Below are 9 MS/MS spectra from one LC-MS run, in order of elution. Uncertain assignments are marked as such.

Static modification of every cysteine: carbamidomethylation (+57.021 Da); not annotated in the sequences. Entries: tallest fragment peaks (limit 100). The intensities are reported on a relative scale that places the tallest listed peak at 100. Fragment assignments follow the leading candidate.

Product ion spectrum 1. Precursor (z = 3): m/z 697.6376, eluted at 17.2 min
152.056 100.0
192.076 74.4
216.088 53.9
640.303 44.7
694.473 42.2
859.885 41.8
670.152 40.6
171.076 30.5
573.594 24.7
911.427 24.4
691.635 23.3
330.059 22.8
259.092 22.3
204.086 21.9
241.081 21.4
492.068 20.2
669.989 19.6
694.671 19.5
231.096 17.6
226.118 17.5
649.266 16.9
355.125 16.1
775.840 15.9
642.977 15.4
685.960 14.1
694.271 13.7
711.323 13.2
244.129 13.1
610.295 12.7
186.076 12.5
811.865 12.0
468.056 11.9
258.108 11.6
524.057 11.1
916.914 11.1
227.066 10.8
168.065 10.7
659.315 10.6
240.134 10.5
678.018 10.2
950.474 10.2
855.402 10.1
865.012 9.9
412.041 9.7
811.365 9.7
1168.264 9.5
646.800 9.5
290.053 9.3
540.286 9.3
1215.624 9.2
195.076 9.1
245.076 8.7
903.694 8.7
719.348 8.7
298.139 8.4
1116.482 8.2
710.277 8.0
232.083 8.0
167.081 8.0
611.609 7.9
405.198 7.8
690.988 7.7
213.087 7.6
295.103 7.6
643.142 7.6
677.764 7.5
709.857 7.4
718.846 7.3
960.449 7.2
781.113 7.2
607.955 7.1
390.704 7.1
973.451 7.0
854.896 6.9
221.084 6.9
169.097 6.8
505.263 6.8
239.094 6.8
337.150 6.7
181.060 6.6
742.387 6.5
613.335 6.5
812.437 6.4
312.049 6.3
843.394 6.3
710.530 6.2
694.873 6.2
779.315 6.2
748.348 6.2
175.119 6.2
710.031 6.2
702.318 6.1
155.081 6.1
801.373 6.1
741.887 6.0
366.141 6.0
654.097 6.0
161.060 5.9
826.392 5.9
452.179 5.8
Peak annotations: y4 = 505.263, y6 +QD = 748.348, y11++ = 646.800, y12++ +E = 711.323, y13++ +E = 775.840, y14++ +A = 811.365, y15++ +P = 859.885, y15+++ = 573.594, y16++ +N = 916.914, y16+++ = 611.609, b2 +EE = 259.092, y4-H2O++ = 244.129, y12-H2O++ = 702.318, b2-H2O = 241.081, b3-H2O = 355.125, b4-H2O = 452.179, a2 = 231.096, precursor-H2O+++ = 691.635, y14++ M+1 = 811.865
Putative peptide: EENPAEETGEEKQDTQEK
P(correct): 0.90

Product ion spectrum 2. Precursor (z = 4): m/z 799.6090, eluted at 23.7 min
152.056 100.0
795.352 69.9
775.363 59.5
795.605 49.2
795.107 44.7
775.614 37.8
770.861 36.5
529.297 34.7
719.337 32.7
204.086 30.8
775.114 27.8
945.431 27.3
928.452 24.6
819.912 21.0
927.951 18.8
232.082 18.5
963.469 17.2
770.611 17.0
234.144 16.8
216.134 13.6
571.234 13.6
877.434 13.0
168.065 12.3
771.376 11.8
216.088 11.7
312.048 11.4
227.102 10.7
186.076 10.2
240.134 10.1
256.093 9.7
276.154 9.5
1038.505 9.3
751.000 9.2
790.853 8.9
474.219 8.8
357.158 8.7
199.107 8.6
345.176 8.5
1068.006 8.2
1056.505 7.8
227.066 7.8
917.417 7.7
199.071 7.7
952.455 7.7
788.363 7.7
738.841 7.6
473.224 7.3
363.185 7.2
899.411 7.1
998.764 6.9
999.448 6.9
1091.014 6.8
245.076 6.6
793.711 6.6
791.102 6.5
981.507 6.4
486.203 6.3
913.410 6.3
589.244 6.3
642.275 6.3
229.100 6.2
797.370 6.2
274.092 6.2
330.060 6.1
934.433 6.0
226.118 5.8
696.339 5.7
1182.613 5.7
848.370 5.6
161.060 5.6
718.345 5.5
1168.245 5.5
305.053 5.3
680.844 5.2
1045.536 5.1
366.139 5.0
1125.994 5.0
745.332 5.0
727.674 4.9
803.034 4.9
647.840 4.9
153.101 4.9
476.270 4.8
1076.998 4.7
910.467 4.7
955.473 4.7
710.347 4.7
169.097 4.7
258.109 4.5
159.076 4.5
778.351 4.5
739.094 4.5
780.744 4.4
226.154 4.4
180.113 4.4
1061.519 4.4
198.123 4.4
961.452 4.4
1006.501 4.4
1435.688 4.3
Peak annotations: y2 +SK = 234.144, y3 +E = 363.185, y6 +PMQ = 719.337, y8 +PE = 945.431, y8++ = 473.224, y15++ = 819.912, y16++ +D = 877.434, y17++ +T = 927.951, y18++ +A = 963.469, y20++ +GE = 1056.505, y22+++ +KS[Phospho] = 803.034, b2 +ED = 245.076, b5 +SKE = 589.244, b8 +AEK = 917.417, b21++ = 1125.994, b21+++ = 751.000, y2-H2O = 216.134, y3-H2O = 345.176, y4-NH3 = 474.219, y21-H3PO4++ = 1091.014, b2-H2O = 227.066, b6-H2O = 642.275, b8-H2O = 899.411, b21-H3PO4++ = 1076.998, precursor-H3PO4++++ = 775.114, precursor-H2O++++ = 795.107, precursor-NH3++++ = 795.352, int GEA = 258.109, int PMQ = 357.158, int EPMQ = 486.203, precursor-H3PO4++++ M+1 = 775.363, precursor-H3PO4++++ M+2 = 775.614, precursor-NH3++++ M+1 = 795.605, y17++ M+1 = 928.452
Putative peptide: EDSKEAEKS[Phospho]GEATDGARPQALPEPMQESK
P(correct): 0.98

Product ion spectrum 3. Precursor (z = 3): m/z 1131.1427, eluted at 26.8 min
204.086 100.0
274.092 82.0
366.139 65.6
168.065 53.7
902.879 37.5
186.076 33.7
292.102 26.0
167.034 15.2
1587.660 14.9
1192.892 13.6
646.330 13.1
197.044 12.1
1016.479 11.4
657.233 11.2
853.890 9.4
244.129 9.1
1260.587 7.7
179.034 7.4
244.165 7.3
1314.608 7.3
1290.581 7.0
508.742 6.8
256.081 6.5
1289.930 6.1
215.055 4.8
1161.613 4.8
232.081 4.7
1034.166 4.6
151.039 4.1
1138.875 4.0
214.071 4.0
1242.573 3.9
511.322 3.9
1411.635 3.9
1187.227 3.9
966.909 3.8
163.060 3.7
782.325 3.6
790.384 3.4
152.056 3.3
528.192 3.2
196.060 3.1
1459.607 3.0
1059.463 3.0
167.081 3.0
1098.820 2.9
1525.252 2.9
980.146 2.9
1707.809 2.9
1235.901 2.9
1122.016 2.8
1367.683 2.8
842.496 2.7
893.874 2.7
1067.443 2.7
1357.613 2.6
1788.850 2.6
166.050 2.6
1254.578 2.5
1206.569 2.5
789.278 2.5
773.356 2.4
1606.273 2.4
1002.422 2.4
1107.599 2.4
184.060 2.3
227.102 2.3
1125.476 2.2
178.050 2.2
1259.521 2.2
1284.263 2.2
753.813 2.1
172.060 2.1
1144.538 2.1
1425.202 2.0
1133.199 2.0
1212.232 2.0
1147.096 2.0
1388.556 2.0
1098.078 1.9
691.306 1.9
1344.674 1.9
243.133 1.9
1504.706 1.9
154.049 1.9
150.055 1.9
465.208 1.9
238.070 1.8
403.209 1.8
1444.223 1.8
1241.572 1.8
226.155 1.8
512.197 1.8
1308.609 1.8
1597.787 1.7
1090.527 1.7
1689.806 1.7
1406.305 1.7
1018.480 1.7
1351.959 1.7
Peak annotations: y2 +PQ = 244.129, y6 = 646.330, y8 +GS = 790.384, y10 +PE = 1016.479, y10++ = 508.742, y12 +PE = 1242.573, y14++ +PS[Phospho] = 753.813, y15++ +G = 782.325, y18++ +PGS = 902.879, y19++ +Q = 966.909, y20++ +A = 1002.422, b2 +LE = 243.133, b12 = 1259.521, b13 +E = 1388.556, b14 +A = 1459.607, b15 +Q = 1587.660, y2-NH3 = 227.102, y8-NH3 = 773.356, y18-H3PO4++ = 853.890, y18-H2O++ = 893.874, precursor-NH3+++ = 1125.476
Putative peptide: LEEGVASDEEAEEAQPGSGPS[Phospho]PEPEGSPPAHPQ
P(correct): 0.85

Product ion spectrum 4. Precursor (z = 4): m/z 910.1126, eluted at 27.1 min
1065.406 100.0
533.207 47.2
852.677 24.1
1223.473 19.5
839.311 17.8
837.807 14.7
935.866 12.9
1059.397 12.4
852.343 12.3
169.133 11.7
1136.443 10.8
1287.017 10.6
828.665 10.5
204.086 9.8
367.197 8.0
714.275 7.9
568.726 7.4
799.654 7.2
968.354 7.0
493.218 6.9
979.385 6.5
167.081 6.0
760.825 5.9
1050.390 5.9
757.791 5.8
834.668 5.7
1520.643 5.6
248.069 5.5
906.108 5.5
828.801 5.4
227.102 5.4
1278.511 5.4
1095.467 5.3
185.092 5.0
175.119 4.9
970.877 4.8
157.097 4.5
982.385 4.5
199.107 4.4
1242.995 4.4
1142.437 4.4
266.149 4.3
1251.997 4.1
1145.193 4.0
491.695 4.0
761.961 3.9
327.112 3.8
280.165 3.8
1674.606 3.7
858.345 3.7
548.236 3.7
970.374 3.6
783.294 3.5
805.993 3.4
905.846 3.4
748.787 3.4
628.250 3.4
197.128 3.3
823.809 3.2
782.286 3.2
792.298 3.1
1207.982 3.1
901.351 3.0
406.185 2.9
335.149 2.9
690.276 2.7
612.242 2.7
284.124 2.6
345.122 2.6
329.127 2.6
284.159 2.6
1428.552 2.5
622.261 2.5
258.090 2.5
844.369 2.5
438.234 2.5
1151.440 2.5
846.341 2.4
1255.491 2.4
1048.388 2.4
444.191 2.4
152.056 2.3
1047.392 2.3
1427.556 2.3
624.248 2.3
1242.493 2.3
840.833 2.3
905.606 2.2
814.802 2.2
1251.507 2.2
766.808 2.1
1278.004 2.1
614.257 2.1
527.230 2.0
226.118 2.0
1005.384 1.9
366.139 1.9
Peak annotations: y1 +R = 175.119, y2 +C = 335.149, y3 +A = 406.185, y4 +S = 493.218, y5 +E = 622.261, y6 +C = 782.286, y7 +G = 839.311, y8 +E = 968.354, y9 +P = 1065.406, y9++ = 533.207, y10 +A = 1136.443, y10++ = 568.726, y11 +S = 1223.473, y11++ = 612.242, y14 +PSL = 1520.643, y14++ = 760.825, y15++ +C = 840.833, b2 +CP = 258.090, b3 +A = 329.127, b6 +HSH = 690.276, b8 +YE = 982.385, b8++ = 491.695, b9 +L = 1095.467, b9++ = 548.236, b10 +C = 1255.491, b10++ = 628.250, b12 +GD = 1427.556, b12++ = 714.275, b13++ +S = 757.791, b14 +C = 1674.606, b14++ = 837.807, b16++ +PV = 935.866, b16+++ = 624.248, b17++ +S = 979.385, b18++ +C = 1059.397, b20++ +PS = 1151.440, b21++ +L = 1207.982, b22++ +S = 1251.507, b22+++ = 834.668, b23++ +A = 1287.017, b23+++ = 858.345, y9-H2O = 1047.392, y9-NH3 = 1048.388, b13-H2O++ = 748.787, b14-H2O++ = 828.801, b17-H2O++ = 970.374, b18-H2O++ = 1050.390, b20-H2O++ = 1142.437, b22-H2O++ = 1242.493, b23-H2O++ = 1278.004, precursor-H2O++++ = 905.606, int PS-CO = 157.097, int PS-H2O = 167.081, int PV-CO = 169.133, int PS = 185.092, int PV = 197.128, int PE-CO = 199.107, int PE = 227.102, int SC = 248.069, int PVS-H2O = 266.149, int PEG = 284.124, int PVS = 284.159, int SCP-H2O = 327.112, int SCP = 345.122, int SCPV = 444.191, b17-H2O++ M+1 = 970.877, b22-H2O++ M+1 = 1242.995, b23-H2O++ M+1 = 1278.511, b12 M+1 = 1428.552
Putative peptide: CPAHSHYELCGDSCPVSCPSLSAPEGCESACR
P(correct): 0.99

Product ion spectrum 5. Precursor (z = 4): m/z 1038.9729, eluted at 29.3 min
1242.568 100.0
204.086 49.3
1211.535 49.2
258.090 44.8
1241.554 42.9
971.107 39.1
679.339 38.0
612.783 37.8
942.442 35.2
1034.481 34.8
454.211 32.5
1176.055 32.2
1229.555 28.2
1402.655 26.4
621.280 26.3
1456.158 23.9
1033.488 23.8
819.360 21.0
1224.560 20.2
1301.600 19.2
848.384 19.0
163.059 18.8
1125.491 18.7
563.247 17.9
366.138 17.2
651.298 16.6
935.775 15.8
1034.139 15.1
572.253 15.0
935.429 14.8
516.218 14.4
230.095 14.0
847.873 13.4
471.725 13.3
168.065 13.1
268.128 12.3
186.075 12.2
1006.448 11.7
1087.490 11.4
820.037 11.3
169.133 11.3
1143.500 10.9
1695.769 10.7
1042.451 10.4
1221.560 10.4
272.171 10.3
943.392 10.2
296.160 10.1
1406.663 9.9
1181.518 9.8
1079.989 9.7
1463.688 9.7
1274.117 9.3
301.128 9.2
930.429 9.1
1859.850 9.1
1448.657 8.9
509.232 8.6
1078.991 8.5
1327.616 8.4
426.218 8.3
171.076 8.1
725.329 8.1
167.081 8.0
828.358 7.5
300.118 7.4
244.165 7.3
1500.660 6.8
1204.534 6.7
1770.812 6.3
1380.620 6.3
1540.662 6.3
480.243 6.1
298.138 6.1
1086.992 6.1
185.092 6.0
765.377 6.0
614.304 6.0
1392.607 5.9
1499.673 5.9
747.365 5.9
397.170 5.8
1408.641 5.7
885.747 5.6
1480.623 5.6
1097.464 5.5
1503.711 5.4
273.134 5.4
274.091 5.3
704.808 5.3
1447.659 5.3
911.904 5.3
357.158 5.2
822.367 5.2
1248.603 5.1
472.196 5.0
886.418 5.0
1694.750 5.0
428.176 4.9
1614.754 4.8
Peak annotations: nothing assigned
Putative peptide: none found

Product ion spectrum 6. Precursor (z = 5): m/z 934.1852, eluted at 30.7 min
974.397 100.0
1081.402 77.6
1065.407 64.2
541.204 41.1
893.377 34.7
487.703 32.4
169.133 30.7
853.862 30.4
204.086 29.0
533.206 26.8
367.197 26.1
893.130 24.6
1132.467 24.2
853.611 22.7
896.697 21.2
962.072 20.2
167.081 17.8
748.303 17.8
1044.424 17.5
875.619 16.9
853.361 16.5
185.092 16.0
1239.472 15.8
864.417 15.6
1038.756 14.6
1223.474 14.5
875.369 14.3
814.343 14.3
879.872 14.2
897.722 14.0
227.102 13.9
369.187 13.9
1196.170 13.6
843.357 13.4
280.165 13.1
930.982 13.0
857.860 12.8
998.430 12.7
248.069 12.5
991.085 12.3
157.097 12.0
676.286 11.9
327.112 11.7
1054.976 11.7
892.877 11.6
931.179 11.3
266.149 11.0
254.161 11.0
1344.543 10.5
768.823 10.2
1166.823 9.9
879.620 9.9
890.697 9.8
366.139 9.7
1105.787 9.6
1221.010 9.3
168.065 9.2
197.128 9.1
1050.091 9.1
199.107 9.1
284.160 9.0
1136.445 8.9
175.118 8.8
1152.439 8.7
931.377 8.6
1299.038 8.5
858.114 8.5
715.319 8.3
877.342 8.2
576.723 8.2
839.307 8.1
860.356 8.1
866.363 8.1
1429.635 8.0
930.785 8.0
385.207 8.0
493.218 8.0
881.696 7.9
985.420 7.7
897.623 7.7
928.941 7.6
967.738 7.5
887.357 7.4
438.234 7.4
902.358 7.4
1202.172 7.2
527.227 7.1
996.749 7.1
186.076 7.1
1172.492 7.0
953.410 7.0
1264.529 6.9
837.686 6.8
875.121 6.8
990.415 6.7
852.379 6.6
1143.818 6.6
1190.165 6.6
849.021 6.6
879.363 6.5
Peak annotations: y1 +R = 175.118, y4 +SAC = 493.218, y7 +GCE = 839.307, y9 +P[Oxidation]E = 1081.402, y9++ = 541.204, y10 +A = 1152.439, y10++ = 576.723, y11 +S = 1239.472, y14++ +PSL = 768.823, y18++ = 990.415, b2 +RP = 254.161, b3 +D = 369.187, b5 +FC = 676.286, b14++ = 852.379, b16++ +YE = 998.430, b17++ +L = 1054.976, b20++ +CGD = 1221.010, b20+++ = 814.343, b21++ +S = 1264.529, b21+++ = 843.357, b22++ +C = 1344.543, b22+++ = 896.697, b24+++ +PV = 962.072, b25+++ +S = 991.085, b26+++ +C = 1044.424, b28+++ +PS = 1105.787, b30+++ +LS = 1172.492, b31+++ +A = 1196.170, precursor-NH3^5 = 930.785, int PVS-H2O = 266.149, int PVS = 284.160, int PSLS = 385.207, precursor-NH3^5 M+1 = 930.982, precursor-NH3^5 M+2 = 931.179, precursor-NH3^5 M+3 = 931.377
Putative peptide: RPDFCPLQCPAHSHYELCGDSCPVSCPSLSAP[Oxidation]EGCESACR
P(correct): 0.30
Also possible: RPDFCPLQCPAHSHYELCGDSCPVSCP[Oxidation]SLSAPEGCESACR (0.05)
Positional isomers that this scan does not fully resolve.

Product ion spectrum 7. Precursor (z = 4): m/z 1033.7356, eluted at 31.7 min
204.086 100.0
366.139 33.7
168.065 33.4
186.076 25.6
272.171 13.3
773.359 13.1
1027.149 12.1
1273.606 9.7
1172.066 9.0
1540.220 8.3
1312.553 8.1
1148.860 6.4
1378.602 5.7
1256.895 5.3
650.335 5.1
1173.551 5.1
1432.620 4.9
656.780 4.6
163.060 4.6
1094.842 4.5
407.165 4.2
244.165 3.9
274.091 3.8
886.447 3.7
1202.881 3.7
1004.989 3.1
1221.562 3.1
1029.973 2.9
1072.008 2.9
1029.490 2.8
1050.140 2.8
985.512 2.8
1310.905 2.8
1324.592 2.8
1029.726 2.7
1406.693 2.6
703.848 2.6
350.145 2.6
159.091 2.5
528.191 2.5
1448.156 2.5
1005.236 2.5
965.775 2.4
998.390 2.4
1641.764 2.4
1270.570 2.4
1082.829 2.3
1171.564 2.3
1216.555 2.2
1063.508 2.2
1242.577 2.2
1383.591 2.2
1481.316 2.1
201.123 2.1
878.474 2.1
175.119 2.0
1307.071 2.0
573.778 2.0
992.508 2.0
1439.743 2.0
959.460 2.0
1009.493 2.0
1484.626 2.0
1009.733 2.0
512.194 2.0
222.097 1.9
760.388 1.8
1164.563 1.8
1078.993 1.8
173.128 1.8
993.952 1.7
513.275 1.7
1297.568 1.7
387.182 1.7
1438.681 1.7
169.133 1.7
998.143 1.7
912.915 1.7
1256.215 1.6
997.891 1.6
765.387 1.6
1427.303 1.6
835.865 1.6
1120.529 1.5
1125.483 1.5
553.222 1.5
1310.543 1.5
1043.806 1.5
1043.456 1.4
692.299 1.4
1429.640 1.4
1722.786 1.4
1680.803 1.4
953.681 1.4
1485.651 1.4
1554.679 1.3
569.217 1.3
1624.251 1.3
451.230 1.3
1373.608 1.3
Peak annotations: y2 +PK = 244.165, y7 = 773.359, y7++ = 387.182, y8 +I = 886.447, y9 +V = 985.512, y12 +S[Phospho]TA = 1324.592, y24++ = 1307.071, b2 +VT = 201.123, b10 = 1063.508, b11 +T = 1164.563, b13 +LE = 1406.693, b13++ = 703.848, b14++ +I = 760.388, b30+++ = 1082.829, b31+++ +I = 1120.529, b11-H2O++ = 573.778, a2 = 173.128
Putative peptide: VTPDHVQNTATLEITSPTTESPHSYTS[Phospho]TAVIPNCGTPK
P(correct): 0.25
Also possible: VTPDHVQNTATLEITS[Phospho]PTTESPHSYTSTAVIPNCGTPK (0.15); VTPDHVQNTATLEITSPTTES[Phospho]PHSYTSTAVIPNCGTPK (0.15); VTPDHVQNTATLEITSPTTESPHSY[Phospho]TSTAVIPNCGTPK (0.15)
Positional isomers that this scan does not fully resolve.

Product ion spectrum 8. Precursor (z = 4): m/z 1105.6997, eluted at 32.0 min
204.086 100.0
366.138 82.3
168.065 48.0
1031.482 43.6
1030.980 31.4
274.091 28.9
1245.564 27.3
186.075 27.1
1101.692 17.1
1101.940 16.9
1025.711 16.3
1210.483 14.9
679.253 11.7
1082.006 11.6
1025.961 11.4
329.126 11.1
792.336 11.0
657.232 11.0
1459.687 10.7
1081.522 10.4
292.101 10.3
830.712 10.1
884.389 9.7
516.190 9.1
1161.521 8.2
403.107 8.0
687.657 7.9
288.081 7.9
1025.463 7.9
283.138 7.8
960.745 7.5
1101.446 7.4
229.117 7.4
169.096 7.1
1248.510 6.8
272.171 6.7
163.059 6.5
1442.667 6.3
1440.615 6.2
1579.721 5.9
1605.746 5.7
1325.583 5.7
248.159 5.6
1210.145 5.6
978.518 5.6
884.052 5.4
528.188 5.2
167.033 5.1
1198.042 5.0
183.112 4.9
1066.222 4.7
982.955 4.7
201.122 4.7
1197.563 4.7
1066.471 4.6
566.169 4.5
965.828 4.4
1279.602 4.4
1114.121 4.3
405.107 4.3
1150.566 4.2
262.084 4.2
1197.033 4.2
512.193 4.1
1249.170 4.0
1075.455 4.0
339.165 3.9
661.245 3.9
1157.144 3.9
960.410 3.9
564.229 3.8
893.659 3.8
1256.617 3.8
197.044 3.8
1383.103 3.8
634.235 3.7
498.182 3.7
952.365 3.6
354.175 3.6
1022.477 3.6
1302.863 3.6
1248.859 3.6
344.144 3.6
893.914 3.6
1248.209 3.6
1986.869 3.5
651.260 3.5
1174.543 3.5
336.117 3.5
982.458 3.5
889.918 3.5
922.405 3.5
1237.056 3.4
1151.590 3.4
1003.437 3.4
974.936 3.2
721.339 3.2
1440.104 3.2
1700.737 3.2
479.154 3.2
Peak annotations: y2 +TK = 248.159, y8 = 978.518, y10 +GD = 1150.566, y11 +E = 1279.602, y12 +Y = 1442.667, y13 +H = 1579.721, y15++ +AQ = 889.918, y17++ +GQ = 982.458, y18++ +P = 1030.980, y18+++ = 687.657, y19+++ +T = 721.339, y20++ +C = 1161.521, y21++ +A = 1197.033, y22++ +P = 1245.564, y22+++ = 830.712, y23++ +C = 1325.583, y23+++ = 884.052, y24++ +N[Deamidated] = 1383.103, y24+++ = 922.405, y25++ +N = 1440.104, y25+++ = 960.410, y28+++ +GCQ = 1075.455, y31+++ +CED = 1210.145, b2 +LD = 229.117, b3 +D = 344.144, b5 +GD = 516.190, b6 +Y = 679.253, b7 +L = 792.336, b8 +C = 952.365, y18-NH3++ = 1022.477, y22-NH3++ = 1237.056, b5-H2O = 498.182, b6-H2O = 661.245, a2 = 201.122, a6 = 651.260, precursor-NH3++++ = 1101.446, int PGQ = 283.138, int DDG = 288.081, int CPA = 329.126, int GDY = 336.117, int PGQA = 354.175, int DDGD = 403.107, int CED = 405.107, y23+++ M+1 = 884.389, y25+++ M+1 = 960.745, y17++ M+1 = 982.955, y18++ M+1 = 1031.482, precursor-NH3++++ M+1 = 1101.692, precursor-NH3++++ M+2 = 1101.940, y31+++ M+1 = 1210.483, y25++ M+1 = 1440.615
Putative peptide: LDDGDYLCEDGCQNN[Deamidated]CPACTPGQAQHYEGDRLCGMLTK
P(correct): 0.65
Also possible: LDDGDYLCEDGCQN[Deamidated]NCPACTPGQAQHYEGDRLCGMLTK (0.30)
Positional isomers that this scan does not fully resolve.

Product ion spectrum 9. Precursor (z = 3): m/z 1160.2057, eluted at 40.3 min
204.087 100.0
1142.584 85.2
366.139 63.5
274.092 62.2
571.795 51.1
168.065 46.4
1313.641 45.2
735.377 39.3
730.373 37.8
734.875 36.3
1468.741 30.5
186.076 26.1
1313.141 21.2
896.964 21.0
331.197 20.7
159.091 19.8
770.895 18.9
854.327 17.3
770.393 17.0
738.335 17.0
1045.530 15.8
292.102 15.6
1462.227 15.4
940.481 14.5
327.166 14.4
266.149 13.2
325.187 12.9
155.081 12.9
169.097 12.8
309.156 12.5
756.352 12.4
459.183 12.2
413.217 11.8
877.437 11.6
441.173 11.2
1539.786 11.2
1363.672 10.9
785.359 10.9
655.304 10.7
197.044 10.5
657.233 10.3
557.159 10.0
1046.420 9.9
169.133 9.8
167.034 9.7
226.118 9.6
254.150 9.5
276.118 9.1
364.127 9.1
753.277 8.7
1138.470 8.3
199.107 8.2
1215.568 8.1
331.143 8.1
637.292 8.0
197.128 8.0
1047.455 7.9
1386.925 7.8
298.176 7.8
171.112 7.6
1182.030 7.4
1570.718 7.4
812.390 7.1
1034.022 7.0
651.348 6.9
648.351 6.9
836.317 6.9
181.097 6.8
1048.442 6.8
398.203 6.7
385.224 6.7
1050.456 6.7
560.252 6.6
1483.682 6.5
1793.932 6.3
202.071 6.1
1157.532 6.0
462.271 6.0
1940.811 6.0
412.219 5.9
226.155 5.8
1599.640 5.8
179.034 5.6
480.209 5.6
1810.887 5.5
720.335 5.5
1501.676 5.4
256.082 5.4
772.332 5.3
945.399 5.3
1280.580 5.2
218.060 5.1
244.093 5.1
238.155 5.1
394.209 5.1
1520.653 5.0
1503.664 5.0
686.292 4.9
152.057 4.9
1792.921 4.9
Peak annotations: y3 +PSK = 331.197, y7 = 730.373, y8 +F = 877.437, y10 +PA = 1045.530, y11 +P = 1142.584, y11++ = 571.795, y14 +PTQ = 1468.741, y14++ = 734.875, y15 +A = 1539.786, y15++ = 770.393, y18 +PGV = 1792.921, y18++ = 896.964, y19++ +S = 940.481, y25++ = 1313.141, y26++ +T = 1363.672, b5 = 557.159, b7 +PV = 753.277, b8 +T = 854.327, b10 +PV = 1050.456, b14 = 1599.640, b3-H3PO4 = 244.093, b5-H3PO4 = 459.183, b7-H3PO4 = 655.304, b8-H3PO4 = 756.352, b8-H2O = 836.317, b14-H3PO4 = 1501.676, int PGV = 254.150, int PPA = 266.149, int PVT = 298.176, int PTQ-H2O = 309.156, int QPV = 325.187, int PTQ = 327.166, int PVS[Phospho] = 364.127, int QPPA = 394.209, int APTQ = 398.203, int SQPV = 412.219, int PPAF = 413.217, W immonium = 159.091, y14++ M+1 = 735.377, y15++ M+1 = 770.895, y25++ M+1 = 1313.641, y18 M+1 = 1793.932
Putative peptide: S[Phospho]SSSQPVTPVS[Phospho]PVWSPGVAPTQPPAFPTSNPSK
P(correct): 0.40
Also possible: SSSS[Phospho]QPVTPVS[Phospho]PVWSPGVAPTQPPAFPTSNPSK (0.15); SSS[Phospho]SQPVTPVS[Phospho]PVWSPGVAPTQPPAFPTSNPSK (0.15); SS[Phospho]SSQPVTPVS[Phospho]PVWSPGVAPTQPPAFPTSNPSK (0.15)
Positional isomers that this scan does not fully resolve.

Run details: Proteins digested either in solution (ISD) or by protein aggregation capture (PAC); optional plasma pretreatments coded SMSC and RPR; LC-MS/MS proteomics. Cleavage enzyme: trypsin. The spectra were recorded with HCD fragmentation.